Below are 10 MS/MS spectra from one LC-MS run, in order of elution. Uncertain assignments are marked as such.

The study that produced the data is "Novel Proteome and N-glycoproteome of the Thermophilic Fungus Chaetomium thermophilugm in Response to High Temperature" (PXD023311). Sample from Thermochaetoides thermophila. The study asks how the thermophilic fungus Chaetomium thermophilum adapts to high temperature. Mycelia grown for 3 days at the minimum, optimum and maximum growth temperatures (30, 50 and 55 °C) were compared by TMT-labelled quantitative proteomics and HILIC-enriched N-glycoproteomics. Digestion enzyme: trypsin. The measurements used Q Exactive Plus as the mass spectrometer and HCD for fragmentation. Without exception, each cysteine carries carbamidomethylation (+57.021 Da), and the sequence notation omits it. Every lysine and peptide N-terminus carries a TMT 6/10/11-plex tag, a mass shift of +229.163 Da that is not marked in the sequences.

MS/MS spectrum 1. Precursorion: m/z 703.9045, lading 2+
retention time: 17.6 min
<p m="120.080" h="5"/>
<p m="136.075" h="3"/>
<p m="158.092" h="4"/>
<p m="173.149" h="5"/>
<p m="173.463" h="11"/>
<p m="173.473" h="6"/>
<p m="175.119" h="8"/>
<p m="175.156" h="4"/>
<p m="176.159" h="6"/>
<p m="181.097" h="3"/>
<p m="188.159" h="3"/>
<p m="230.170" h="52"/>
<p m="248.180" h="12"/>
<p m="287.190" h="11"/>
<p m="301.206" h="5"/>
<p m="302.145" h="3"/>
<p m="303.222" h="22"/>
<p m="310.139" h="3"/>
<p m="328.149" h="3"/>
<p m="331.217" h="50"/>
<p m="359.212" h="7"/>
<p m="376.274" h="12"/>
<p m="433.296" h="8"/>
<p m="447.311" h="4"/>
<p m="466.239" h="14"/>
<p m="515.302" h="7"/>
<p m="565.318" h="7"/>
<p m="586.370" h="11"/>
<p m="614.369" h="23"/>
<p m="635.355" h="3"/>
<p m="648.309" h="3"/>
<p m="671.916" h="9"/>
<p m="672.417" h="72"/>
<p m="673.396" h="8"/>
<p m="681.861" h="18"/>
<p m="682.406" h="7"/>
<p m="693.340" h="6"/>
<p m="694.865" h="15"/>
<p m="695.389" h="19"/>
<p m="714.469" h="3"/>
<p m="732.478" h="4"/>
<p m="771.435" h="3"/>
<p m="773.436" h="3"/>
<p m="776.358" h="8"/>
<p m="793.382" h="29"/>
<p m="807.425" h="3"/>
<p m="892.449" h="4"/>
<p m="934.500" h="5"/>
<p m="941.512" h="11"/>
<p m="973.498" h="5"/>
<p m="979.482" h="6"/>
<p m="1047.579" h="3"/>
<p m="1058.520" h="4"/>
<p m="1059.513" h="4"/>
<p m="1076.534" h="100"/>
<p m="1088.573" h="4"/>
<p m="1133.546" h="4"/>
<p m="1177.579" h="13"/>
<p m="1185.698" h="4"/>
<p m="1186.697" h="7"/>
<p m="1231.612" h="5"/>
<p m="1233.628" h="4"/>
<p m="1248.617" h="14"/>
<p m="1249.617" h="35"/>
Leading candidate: ELGIESDGK via the M+1 peak, 40%
Measured neutral mass: 1405.794 Da (M+1 peak)
Fragment annotation: 376.274 [y1 +K], 433.296 [y2 +G], 635.355 [y4 +SD], 934.500 [y7 +GIE], 1047.579 [y8 +L], 359.212 [b1 +E], 771.435 [b5], 973.498 [b7 +SD], 331.217 [a1], 230.170 [tag ion]

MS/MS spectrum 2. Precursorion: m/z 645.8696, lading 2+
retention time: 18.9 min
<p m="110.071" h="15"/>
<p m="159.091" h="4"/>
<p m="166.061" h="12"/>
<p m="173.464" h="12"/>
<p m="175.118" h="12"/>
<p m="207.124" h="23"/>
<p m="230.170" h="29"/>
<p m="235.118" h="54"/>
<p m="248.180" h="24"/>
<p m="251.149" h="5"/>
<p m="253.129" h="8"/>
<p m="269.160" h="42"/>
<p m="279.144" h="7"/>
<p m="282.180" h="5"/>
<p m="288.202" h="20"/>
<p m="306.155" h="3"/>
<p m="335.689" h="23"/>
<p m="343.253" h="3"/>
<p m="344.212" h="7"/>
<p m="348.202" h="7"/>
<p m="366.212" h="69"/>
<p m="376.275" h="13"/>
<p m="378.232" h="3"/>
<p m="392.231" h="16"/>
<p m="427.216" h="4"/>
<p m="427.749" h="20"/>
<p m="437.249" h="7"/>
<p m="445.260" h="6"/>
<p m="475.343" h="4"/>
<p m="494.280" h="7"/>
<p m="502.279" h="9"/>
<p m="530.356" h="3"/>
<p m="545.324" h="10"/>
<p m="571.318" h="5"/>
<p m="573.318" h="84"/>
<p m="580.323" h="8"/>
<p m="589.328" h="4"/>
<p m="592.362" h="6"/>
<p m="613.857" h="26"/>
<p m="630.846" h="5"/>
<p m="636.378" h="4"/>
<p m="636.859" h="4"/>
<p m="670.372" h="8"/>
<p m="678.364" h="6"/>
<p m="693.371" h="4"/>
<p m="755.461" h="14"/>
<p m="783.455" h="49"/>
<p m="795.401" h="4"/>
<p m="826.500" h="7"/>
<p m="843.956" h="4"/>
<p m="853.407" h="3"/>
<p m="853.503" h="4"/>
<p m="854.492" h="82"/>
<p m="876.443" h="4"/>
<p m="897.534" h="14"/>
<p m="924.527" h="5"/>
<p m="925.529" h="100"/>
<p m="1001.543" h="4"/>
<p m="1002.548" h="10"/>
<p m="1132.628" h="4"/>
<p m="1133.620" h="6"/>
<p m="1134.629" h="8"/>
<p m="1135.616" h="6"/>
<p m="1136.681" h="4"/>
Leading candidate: NTGAPIAAPHL, 99%
Intensity explained: 68%; Bonds covered: 10 of 10; Measured neutral mass: 1289.725 Da
Fragment annotation: 269.160 [y2 +HL], 366.212 [y3 +P], 437.249 [y4 +A], 344.212 [b1 +N], 445.260 [b2 +T], 502.279 [b3 +G], 573.318 [b4 +A], 670.372 [b5 +P], 783.455 [b6 +I], 854.492 [b7 +A], 925.529 [b8 +A], 580.323 [b10 2+ +PH], 251.149 [y2-H2O], 348.202 [y3-H2O], 571.318 [b10-H2O 2+], 545.324 [a4], 755.461 [a6], 826.500 [a7], 897.534 [a8], 636.859 [precursor-H2O 2+], 207.124 [PH-CO internal], 235.118 [PH internal], 282.180 [API internal], 306.155 [APH internal], 110.071 [imm(H)], 230.170 [tag ion]

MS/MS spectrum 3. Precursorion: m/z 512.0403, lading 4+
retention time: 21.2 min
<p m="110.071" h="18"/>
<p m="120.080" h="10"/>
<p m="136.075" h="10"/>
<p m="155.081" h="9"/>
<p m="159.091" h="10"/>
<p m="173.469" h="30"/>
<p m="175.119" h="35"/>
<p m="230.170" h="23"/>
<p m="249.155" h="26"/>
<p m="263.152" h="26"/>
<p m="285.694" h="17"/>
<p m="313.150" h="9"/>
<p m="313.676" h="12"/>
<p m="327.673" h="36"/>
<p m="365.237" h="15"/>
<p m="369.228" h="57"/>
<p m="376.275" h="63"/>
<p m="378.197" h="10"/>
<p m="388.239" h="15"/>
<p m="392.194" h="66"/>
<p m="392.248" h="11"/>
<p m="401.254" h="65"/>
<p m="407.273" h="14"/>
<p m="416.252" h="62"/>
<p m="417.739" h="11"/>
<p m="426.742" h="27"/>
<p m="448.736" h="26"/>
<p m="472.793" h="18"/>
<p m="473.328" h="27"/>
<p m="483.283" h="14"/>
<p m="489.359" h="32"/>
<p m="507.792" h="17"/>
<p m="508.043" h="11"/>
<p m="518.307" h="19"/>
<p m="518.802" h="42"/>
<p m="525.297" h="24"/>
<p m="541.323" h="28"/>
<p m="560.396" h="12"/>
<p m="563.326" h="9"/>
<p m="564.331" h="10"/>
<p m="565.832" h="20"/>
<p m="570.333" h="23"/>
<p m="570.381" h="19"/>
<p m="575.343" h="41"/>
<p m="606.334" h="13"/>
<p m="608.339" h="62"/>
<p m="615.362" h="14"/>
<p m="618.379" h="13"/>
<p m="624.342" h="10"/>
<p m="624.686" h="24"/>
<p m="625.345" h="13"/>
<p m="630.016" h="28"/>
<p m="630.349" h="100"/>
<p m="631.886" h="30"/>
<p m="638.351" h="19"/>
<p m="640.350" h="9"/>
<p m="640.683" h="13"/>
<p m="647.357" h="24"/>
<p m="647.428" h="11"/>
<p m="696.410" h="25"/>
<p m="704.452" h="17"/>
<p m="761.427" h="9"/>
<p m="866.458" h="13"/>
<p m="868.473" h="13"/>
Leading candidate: ASHEQ(+0.98)LAAFIAAQTK, 30%
Measured neutral mass: 2044.132 Da
Fragment annotation: 376.275 [y1 +K], 575.343 [y9 2+], 631.886 [y10 2+ +L], 696.410 [y11 2+ +Q(+0.98)], 388.239 [b2 +AS], 525.297 [b3 +H], 263.152 [b3 2+], 327.673 [b4 2+ +E], 392.194 [b5 2+ +Q(+0.98)], 448.736 [b6 2+ +L], 110.071 [imm(H)], 120.080 [imm(F)], 230.170 [tag ion]

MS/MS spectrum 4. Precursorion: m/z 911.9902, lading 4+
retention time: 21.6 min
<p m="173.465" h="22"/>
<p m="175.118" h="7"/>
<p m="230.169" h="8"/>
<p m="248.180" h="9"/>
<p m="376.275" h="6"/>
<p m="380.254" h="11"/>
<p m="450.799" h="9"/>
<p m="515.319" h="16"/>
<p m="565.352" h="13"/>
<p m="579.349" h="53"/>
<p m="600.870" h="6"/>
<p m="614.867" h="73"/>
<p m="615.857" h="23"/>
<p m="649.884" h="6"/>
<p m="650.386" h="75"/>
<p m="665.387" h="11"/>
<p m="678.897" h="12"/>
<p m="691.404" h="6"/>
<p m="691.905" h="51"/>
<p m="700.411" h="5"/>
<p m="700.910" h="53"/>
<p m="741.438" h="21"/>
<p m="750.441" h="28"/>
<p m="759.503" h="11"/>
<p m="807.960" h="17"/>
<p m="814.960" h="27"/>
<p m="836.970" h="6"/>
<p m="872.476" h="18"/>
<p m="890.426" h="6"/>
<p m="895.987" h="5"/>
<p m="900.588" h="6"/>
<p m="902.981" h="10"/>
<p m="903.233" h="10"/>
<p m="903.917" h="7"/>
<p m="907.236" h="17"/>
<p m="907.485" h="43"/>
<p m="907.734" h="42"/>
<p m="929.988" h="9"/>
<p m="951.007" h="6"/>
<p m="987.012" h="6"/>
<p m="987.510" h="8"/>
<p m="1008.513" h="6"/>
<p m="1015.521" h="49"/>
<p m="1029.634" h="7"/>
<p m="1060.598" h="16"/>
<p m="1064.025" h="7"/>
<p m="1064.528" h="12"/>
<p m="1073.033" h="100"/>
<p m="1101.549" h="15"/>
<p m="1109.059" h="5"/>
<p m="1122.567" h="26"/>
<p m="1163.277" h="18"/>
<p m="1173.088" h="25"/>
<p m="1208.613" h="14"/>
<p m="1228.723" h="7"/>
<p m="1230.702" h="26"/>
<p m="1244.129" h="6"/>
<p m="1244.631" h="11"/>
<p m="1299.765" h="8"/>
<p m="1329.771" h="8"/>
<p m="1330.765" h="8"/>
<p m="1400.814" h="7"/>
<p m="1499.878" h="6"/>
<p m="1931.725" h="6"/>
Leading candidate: KLAEEQAATVN(+0.98)GNDDEGLVGIGEDNKLR via the M+1 peak, 90%
Intensity explained: 87%; Bonds covered: 19 of 27; Measured neutral mass: 3643.932 Da (M+1 peak)
Fragment annotation: 175.118 [y1 +R], 759.503 [y4 +NKL], 380.254 [y4 2+], 1060.598 [y7 +GED], 1230.702 [y9 +GI], 615.857 [y9 2+], 1329.771 [y10 +V], 665.387 [y10 2+], 814.960 [y13 2+ +EGL], 872.476 [y14 2+ +D], 929.988 [y15 2+ +D], 987.012 [y16 2+ +N], 1015.521 [y17 2+ +G], 1122.567 [y19 2+ +VN(+0.98)], 1173.088 [y20 2+ +T], 1208.613 [y21 2+ +A], 1244.129 [y22 2+ +A], 900.588 [b4], 450.799 [b4 2+], 1029.634 [b5 +E], 515.319 [b5 2+], 579.349 [b6 2+ +Q], 1228.723 [b7 +A], 614.867 [b7 2+], 1299.765 [b8 +A], 650.386 [b8 2+], 1400.814 [b9 +T], 700.910 [b9 2+], 1499.878 [b10 +V], 750.441 [b10 2+], 807.960 [b11 2+ +N(+0.98)], 951.007 [b14 2+ +GND], 1008.513 [b15 2+ +D], 1073.033 [b16 2+ +E], 1101.549 [b17 2+ +G], 691.905 [b9-H2O 2+], 741.438 [b10-H2O 2+], 1064.025 [b16-H2O 2+], 1064.528 [b16-NH3 2+], 907.236 [precursor-H2O 4+], 907.485 [precursor-NH3 4+], 230.169 [tag ion], 907.734 [precursor-NH3 4+ iso1], 987.510 [y16 2+ iso1], 1244.631 [y22 2+ iso1], 1330.765 [y10 iso1]

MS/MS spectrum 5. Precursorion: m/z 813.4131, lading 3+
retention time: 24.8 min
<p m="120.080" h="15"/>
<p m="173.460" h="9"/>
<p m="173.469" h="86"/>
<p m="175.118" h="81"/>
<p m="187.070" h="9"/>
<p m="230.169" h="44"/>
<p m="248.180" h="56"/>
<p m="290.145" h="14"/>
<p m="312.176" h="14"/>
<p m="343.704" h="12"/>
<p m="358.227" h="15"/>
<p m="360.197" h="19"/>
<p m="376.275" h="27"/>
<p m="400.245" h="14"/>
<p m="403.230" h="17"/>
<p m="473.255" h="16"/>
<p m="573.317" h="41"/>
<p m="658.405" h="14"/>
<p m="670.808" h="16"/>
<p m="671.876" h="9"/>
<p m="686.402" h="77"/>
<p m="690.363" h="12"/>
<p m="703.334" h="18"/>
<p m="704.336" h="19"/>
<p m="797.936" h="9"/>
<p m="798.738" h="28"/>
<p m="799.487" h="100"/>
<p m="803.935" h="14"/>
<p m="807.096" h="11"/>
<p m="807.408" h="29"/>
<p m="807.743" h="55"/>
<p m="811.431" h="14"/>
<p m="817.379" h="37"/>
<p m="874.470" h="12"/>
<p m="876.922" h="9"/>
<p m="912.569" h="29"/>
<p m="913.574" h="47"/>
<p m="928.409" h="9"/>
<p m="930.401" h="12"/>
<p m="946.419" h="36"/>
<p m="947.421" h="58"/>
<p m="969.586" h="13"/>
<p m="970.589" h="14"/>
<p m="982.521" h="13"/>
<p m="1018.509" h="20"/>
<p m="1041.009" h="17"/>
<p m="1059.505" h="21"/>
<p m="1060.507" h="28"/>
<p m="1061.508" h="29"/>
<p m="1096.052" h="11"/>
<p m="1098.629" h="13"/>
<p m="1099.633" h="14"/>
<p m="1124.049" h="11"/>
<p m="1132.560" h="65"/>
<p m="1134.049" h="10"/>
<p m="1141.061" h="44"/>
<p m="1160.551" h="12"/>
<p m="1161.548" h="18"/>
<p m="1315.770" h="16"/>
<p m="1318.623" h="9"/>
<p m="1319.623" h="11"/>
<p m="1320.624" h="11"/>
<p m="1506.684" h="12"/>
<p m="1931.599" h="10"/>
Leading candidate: QTNLLIGEGTTIENGNELDR + a sodium ion in place of a proton (+21.982 Da) (site open), 90%
Measured neutral mass: 2437.217 Da
Fragment annotation: 175.118 [y1 +R], 290.145 [y2 +D], 403.230 [y3 +L], 703.334 [y6 +GNE], 817.379 [y7 +N], 946.419 [y8 +E], 1059.505 [y9 +I], 1160.551 [y10 +T], 1318.623 [y12 +GT], 876.922 [y16 2+], 1041.009 [y19 2+ +TNL], 358.227 [b1 +Q], 573.317 [b3 +TN], 686.402 [b4 +L], 799.487 [b5 +L], 912.569 [b6 +I], 969.586 [b7 +G], 928.409 [y8-H2O], 658.405 [a4], 807.408 [precursor-H2O 3+], 807.743 [precursor-NH3 3+], 230.169 [tag ion], 970.589 [b7 iso1], 1319.623 [y12 iso1], 1320.624 [y12 iso2]

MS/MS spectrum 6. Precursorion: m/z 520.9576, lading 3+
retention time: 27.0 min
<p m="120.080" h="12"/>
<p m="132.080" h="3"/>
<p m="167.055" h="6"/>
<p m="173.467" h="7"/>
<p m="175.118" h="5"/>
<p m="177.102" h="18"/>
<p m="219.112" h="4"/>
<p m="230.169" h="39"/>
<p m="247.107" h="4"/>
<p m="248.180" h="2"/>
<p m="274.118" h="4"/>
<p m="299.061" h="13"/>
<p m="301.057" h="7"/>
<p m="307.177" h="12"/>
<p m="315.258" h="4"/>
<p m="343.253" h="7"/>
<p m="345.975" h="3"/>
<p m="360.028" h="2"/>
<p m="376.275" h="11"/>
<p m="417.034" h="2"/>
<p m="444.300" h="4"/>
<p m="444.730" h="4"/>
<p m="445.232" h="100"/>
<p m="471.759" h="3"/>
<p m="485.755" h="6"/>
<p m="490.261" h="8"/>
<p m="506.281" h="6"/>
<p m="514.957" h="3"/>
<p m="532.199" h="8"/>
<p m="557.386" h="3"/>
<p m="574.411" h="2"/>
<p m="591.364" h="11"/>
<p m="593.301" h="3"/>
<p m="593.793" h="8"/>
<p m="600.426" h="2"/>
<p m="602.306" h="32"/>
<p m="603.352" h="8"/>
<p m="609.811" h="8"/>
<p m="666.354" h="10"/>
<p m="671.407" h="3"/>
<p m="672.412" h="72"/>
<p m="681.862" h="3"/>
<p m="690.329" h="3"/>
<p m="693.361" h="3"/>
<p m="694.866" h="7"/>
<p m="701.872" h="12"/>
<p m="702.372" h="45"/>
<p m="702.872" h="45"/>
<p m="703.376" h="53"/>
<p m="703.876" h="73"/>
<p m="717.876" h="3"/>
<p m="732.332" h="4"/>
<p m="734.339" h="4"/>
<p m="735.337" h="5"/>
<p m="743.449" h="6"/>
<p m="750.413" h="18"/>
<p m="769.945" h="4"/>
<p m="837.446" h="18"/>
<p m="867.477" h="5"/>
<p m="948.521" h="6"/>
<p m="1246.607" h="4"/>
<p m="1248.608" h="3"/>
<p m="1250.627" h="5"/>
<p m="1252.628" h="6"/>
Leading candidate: LTLDFETNK + a sodium ion in place of a proton (+21.982 Da) (site open), 90%
Measured neutral mass: 1559.851 Da
Fragment annotation: 376.275 [y1 +K], 591.364 [y3 +TN], 445.232 [y5 2+ +FE(+21.98)], 609.811 [y8 2+ +TLD], 343.253 [b1 +L], 444.300 [b2 +T], 557.386 [b3 +L], 672.412 [b4 +D], 315.258 [a1], 514.957 [precursor-H2O 3+], 120.080 [imm(F)], 230.169 [tag ion]

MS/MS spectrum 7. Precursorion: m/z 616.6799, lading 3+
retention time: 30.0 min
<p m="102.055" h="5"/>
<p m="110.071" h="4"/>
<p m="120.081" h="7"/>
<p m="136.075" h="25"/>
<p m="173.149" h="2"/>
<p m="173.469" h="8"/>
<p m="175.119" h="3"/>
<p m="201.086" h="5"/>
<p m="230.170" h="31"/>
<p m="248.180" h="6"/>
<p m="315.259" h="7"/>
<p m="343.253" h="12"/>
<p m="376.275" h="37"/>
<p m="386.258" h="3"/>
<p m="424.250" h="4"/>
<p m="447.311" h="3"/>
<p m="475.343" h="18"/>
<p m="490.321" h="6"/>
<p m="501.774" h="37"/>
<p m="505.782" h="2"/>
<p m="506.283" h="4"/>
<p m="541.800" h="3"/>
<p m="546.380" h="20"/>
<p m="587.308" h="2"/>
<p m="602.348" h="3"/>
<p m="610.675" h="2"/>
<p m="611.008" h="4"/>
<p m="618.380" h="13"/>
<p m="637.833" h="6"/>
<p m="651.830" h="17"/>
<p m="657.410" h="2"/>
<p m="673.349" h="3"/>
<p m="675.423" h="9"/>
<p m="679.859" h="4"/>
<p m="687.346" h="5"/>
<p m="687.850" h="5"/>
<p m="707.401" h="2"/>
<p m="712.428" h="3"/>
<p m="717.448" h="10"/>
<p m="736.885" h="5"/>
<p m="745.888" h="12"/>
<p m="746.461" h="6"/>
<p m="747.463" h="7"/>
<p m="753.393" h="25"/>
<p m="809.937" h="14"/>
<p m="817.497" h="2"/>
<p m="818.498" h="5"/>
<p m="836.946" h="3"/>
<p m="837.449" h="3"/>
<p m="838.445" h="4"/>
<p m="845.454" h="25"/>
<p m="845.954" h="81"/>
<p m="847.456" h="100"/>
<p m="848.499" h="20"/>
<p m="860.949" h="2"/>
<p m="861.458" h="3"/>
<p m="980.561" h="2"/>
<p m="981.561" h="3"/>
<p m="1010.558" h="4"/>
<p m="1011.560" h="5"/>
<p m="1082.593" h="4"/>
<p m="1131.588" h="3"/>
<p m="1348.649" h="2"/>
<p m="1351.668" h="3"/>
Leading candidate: none found
Measured neutral mass: 1847.018 Da

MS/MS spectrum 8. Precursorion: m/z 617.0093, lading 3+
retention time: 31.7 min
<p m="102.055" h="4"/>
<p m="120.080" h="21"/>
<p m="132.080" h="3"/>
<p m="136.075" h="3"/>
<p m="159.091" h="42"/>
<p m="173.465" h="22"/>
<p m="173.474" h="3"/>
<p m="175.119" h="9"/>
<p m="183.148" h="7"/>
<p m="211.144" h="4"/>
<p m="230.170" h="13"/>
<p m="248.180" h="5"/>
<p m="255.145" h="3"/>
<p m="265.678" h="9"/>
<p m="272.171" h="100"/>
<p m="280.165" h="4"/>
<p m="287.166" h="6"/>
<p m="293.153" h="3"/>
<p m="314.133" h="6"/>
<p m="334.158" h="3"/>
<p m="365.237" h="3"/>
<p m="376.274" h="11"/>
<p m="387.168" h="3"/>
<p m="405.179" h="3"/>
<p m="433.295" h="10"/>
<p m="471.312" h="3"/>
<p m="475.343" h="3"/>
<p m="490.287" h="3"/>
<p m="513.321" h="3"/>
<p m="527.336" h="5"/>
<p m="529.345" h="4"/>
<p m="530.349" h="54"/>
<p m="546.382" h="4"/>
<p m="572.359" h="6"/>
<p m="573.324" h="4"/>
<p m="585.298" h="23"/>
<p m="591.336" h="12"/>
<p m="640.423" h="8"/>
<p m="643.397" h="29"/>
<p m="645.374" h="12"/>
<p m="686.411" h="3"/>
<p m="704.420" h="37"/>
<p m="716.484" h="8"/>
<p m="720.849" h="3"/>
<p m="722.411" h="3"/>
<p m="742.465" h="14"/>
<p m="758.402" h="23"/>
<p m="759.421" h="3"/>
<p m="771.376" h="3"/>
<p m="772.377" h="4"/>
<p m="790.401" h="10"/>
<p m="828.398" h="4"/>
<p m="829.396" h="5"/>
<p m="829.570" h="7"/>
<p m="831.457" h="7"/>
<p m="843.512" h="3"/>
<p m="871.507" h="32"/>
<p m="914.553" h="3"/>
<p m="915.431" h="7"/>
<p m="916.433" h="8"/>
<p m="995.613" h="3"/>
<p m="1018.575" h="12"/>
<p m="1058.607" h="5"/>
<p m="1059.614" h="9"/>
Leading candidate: no reliable match
Measured neutral mass: 1848.006 Da

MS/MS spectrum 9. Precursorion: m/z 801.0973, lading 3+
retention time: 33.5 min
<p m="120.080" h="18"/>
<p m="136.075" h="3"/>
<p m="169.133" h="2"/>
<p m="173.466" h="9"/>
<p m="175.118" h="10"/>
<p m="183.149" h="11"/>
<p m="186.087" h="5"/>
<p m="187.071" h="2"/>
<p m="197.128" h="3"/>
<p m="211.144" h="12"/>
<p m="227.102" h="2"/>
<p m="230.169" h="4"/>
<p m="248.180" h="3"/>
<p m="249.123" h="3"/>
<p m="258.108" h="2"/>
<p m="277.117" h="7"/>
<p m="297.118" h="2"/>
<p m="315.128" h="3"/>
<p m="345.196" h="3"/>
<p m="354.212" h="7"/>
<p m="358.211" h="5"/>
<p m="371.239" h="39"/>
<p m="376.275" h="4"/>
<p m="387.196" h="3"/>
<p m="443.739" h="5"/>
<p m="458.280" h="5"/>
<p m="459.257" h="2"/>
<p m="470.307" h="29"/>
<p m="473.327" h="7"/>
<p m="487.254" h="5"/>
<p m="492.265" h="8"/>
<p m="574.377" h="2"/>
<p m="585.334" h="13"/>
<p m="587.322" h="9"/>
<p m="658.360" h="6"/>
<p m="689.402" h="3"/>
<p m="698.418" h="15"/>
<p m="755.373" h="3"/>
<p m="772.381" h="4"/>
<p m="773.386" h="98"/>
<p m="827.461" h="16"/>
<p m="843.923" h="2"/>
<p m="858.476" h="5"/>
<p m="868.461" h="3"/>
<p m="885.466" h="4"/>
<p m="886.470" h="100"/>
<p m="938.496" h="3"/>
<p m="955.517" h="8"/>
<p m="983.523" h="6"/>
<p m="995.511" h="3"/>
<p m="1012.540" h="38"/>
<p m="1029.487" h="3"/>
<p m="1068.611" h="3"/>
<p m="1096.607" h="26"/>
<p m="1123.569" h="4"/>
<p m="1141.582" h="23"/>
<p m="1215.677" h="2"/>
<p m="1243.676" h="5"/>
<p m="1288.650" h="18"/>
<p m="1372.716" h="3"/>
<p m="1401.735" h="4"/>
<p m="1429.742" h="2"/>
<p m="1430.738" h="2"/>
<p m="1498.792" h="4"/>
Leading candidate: DIEAELPLFEGQELDVPVR via the M+3 peak, 99%
Intensity explained: 52%; Bonds covered: 16 of 18; Measured neutral mass: 2400.270 Da (M+3 peak)
Fragment annotation: 175.118 [y1 +R], 371.239 [y3 +PV], 470.307 [y4 +V], 585.334 [y5 +D], 698.418 [y6 +L], 827.461 [y7 +E], 955.517 [y8 +Q], 1012.540 [y9 +G], 1141.582 [y10 +E], 1288.650 [y11 +F], 1401.735 [y12 +L], 1498.792 [y13 +P], 345.196 [b1 +D], 458.280 [b2 +I], 587.322 [b3 +E], 658.360 [b4 +A], 354.212 [y3-NH3], 938.496 [y8-NH3], 995.511 [y9-NH3], 1123.569 [y10-H2O], 169.133 [VP-CO internal], 183.149 [LP-CO internal], 186.087 [GQ internal], 187.071 [EG internal], 197.128 [VP internal], 211.144 [LP internal], 249.123 [FE-CO internal], 258.108 [QE internal], 277.117 [FE internal], 297.118 [EGQ-H2O internal], 315.128 [EGQ internal], 358.211 [PLF internal], 487.254 [PLFE internal], 120.080 [imm(F)], 230.169 [tag ion]

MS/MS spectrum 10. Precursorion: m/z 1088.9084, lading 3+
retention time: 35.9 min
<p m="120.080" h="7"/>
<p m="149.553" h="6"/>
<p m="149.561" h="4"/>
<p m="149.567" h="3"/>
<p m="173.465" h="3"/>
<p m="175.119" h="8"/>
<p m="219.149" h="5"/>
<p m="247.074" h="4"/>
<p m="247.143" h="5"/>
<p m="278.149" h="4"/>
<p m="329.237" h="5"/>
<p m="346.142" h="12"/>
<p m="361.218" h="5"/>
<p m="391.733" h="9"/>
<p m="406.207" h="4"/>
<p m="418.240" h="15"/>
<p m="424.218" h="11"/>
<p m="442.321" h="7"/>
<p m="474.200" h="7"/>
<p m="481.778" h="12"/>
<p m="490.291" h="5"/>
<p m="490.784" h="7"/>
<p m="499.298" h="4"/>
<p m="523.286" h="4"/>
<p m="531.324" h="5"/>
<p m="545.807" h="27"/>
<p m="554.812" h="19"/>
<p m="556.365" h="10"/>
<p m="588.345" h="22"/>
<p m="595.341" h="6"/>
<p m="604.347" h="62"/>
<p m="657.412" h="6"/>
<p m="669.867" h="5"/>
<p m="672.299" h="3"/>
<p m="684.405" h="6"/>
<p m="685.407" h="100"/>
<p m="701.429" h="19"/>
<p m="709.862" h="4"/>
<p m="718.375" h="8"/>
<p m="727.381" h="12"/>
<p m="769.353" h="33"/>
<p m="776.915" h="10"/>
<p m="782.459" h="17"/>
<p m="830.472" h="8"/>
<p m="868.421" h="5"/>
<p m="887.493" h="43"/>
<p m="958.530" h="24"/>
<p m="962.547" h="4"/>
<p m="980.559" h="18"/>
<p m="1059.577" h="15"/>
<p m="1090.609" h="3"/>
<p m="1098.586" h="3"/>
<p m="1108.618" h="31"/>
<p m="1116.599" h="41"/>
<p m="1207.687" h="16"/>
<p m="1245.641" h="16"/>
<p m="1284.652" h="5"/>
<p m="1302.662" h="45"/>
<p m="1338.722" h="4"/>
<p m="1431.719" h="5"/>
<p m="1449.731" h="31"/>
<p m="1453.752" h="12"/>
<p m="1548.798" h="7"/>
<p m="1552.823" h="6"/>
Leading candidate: VINEPPTQVM(+15.99)DVFVFGEGTAGELGLGSVR via the M+1 peak, 90%
Intensity explained: 65%; Bonds covered: 23 of 28; Measured neutral mass: 3263.703 Da (M+1 peak)
Fragment annotation: 175.119 [y1 +R], 361.218 [y3 +SV], 418.240 [y4 +G], 531.324 [y5 +L], 588.345 [y6 +G], 701.429 [y7 +L], 830.472 [y8 +E], 887.493 [y9 +G], 958.530 [y10 +A], 1059.577 [y11 +T], 1116.599 [y12 +G], 1245.641 [y13 +E], 1302.662 [y14 +G], 1449.731 [y15 +F], 1548.798 [y16 +V], 329.237 [b1 +V], 442.321 [b2 +I], 556.365 [b3 +N], 685.407 [b4 +E], 782.459 [b5 +P], 980.559 [b7 +PT], 1108.618 [b8 +Q], 1207.687 [b9 +V], 684.405 [y7-NH3], 1098.586 [y12-H2O], 1284.652 [y14-H2O], 1431.719 [y15-H2O], 962.547 [b7-H2O], 1090.609 [b8-H2O], 657.412 [a4], 219.149 [VF-CO internal], 247.143 [VF internal], 424.218 [PPTQ internal], 523.286 [PPTQV internal], 120.080 [imm(F)]